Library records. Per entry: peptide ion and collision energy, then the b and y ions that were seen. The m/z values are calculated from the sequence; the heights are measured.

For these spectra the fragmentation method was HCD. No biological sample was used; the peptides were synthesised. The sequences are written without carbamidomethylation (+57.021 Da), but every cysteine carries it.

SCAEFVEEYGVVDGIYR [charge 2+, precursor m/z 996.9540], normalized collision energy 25
```text
1299.622	1.000 y11
878.473	0.610 y8
1041.536	0.600 y9
1170.579	0.460 y10
722.383	0.410 y6
1398.690	0.350 y12
595.218	0.300 b5
448.150	0.290 b4
1545.758	0.270 y13
694.286	0.230 b6
248.070	0.210 b2
175.119	0.200 y1
508.288	0.200 y4
952.372	0.190 b8
1115.435	0.170 b9
623.315	0.160 y5
319.107	0.150 b3
338.182	0.100 y2
823.329	0.100 b7
1271.525	0.100 b11
1370.593	0.090 b12
821.452	0.080 y7
1674.801	0.080 y14
1745.838	0.080 y15
```

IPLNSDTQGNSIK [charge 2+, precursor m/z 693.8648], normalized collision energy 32
```text
637.323	1.000 y12 2+
1063.501	0.840 y10
211.144	0.570 b2
1176.585	0.450 y11
949.458	0.400 y9
747.400	0.230 y7
147.113	0.200 y1
862.427	0.180 y8
518.293	0.140 y5
1273.638	0.140 y12
1127.533	0.130 b11
324.228	0.050 b3
260.197	0.040 y2
347.229	0.040 y3
646.352	0.040 y6
640.330	0.030 b6
```

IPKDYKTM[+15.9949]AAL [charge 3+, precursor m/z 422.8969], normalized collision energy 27
```text
132.102	1.000 y1
532.776	1.000 b9 2+
568.294	0.788 b10 2+
577.300	0.576 y10 2+
203.139	0.172 y2
497.257	0.151 b8 2+
211.144	0.121 b2
454.266	0.101 b4
928.444	0.081 y8
617.329	0.071 b5
528.773	0.040 y9 2+
339.239	0.030 b3
745.424	0.030 b6
650.354	0.020 y6
```

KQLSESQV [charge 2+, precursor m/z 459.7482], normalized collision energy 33
```text
118.086	1.000 y1
586.320	0.810 b5
370.245	0.535 b3
673.352	0.431 b6
801.410	0.379 b7
457.277	0.241 b4
257.161	0.190 b2
246.145	0.121 y2
337.179	0.103 b6 2+
333.177	0.069 y3
293.663	0.052 b5 2+
```

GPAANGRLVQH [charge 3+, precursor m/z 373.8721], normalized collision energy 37
```text
156.077	1.000 y1
155.081	0.260 b2
823.453	0.110 y7
709.410	0.070 y6
447.749	0.060 y8 2+
226.119	0.050 b3
483.267	0.050 y9 2+
894.490	0.040 y8
412.230	0.030 y7 2+
496.288	0.030 y4
284.135	0.020 y2
383.204	0.020 y3
652.389	0.020 y5
326.698	0.010 y5 2+
355.209	0.010 y6 2+
```

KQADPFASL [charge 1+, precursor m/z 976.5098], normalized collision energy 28
```text
443.225	1.000 b4
534.292	0.750 y5
758.383	0.480 b7
845.415	0.300 b8
687.346	0.220 b6
649.319	0.100 y6
328.198	0.070 b3
848.415	0.050 y8
720.356	0.040 y7
257.161	0.020 b2
290.171	0.020 y3
437.239	0.020 y4
540.278	0.020 b5
```

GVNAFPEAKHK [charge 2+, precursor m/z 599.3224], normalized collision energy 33
```text
709.399	1.000 y6
271.140	0.380 b3
342.177	0.350 b4
856.468	0.270 y7
284.172	0.180 y2
521.277	0.130 y9 2+
1041.548	0.130 y9
157.097	0.120 b2
927.505	0.120 y8
147.113	0.110 y1
428.737	0.070 y7 2+
483.304	0.070 y4
489.246	0.070 b5
355.203	0.060 y6 2+
412.267	0.040 y3
612.346	0.040 y5
464.256	0.030 y8 2+
526.270	0.030 b10 2+
786.378	0.020 b8
```

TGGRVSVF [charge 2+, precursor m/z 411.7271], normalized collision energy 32
```text
166.086	1.000 y1
558.299	0.780 b6
721.399	0.480 y7
657.368	0.370 b7
664.378	0.230 y6
372.199	0.140 b4
159.076	0.080 b2
279.653	0.040 b6 2+
265.155	0.030 y2
```

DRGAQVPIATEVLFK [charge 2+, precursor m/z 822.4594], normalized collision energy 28
```text
294.181	1.000 y2
619.330	0.750 b12 2+
627.321	0.750 b6
764.946	0.750 y14 2+
1138.585	0.750 b11
1350.738	0.750 b13
147.113	0.500 y1
407.265	0.500 y3
569.796	0.500 b11 2+
1017.598	0.500 y9
1237.654	0.500 b12
506.334	0.250 y4
908.495	0.250 b9
1497.806	0.250 b14
```

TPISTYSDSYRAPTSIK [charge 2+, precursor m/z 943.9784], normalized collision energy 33
```text
199.108	1.000 b2
1224.622	0.770 y11
788.386	0.610 y14 2+
893.455	0.580 y16 2+
1575.765	0.560 y14
1022.563	0.520 y9
1387.685	0.520 y12
312.192	0.490 b3
399.224	0.410 b4
1488.733	0.350 y13
1137.590	0.250 y10
545.329	0.240 y5
147.113	0.210 y1
844.928	0.180 y15 2+
616.366	0.160 y6
865.394	0.090 b8
1342.627	0.090 b12
814.384	0.080 b15 2+
500.271	0.070 b5
744.870	0.070 y13 2+
260.197	0.060 y2
347.229	0.060 y3
```